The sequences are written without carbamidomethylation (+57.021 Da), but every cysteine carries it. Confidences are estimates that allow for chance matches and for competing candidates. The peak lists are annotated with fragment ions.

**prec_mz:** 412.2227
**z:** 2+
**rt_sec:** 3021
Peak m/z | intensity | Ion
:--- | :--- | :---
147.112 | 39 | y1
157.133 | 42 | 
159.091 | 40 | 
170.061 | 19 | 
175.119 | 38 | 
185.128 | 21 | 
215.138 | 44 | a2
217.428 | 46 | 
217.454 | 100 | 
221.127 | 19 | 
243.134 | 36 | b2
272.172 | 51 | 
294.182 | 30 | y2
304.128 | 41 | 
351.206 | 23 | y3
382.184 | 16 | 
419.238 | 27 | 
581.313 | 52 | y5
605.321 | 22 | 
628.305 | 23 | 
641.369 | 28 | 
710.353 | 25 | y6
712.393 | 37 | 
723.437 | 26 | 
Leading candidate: LEVMGFK
Probability: 98%
Elemental formula: C38H62N8O10S | Error: -0.1 ppm | Intensity explained: 29% | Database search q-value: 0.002 | Protein's organism: Bos taurus

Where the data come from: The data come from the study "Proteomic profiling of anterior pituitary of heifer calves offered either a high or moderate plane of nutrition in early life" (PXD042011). Sample species: Bos taurus. Sample conditions: material: anterior pituitary; treatment: high plane of nutrition; time: 21 weeks of age. The protein sample was treated with trypsin for digestion. Instrument: Q Exactive HF (fragmentation by HCD).